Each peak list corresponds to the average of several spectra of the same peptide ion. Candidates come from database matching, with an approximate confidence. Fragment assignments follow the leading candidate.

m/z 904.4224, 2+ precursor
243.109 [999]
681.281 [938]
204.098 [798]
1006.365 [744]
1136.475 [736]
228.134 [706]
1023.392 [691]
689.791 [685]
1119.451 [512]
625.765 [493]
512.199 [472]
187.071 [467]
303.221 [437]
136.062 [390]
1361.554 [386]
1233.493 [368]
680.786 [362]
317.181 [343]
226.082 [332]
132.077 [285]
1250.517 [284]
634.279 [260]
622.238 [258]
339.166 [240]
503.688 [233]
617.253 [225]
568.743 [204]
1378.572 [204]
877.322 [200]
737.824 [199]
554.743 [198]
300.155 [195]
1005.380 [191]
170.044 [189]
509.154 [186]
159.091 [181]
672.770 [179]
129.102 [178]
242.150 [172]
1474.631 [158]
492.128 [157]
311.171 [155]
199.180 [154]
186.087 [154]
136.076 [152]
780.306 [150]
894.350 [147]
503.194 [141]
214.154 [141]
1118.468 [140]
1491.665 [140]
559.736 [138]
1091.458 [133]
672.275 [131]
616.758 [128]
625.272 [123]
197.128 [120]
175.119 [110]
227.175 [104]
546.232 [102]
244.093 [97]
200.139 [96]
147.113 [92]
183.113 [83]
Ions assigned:
y2 204.098
y3 317.181
b3 509.154
b4 622.238
b6 780.306
b7 894.350
b8 1023.392
b8++ 512.199
b9 1136.475
b9++ 568.743
b10 1250.517
b10++ 625.765
b11 1378.572
b11++ 689.791
b12 1491.665
y2-H2O 186.087
y2-NH3 187.071
y3-NH3 300.155
b3-NH3 492.128
b7-NH3 877.322
b8-H2O 1005.380
b8-NH3 1006.365
b8-H2O++ 503.194
b8-NH3++ 503.688
b9-H2O 1118.468
b9-NH3 1119.451
b9-H2O++ 559.736
b10-NH3 1233.493
b10-H2O++ 616.758
b10-NH3++ 617.253
b11-NH3 1361.554
b11-H2O++ 680.786
b11-NH3++ 681.281
b12-NH3 1474.631
b12-NH3++ 737.824
int. II-CO 199.180
int. IN-CO 200.139
int. QI-CO 214.154
int. NE-H2O 226.082
int. II 227.175
int. IN 228.134
int. QI 242.150
int. NQ 243.109
int. NE 244.093
imm(Y) 136.076
Sequences that fit:
  QY[Phospho]HLSANEINQIINA [0.99]
Chemical formula: C75H119N22O28P
Intensity explained: 80%
Bond coverage: 10 of 14
Taxon: Escherichia coli

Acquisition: Source organism: Escherichia coli. Fragmentation was carried out by HCD.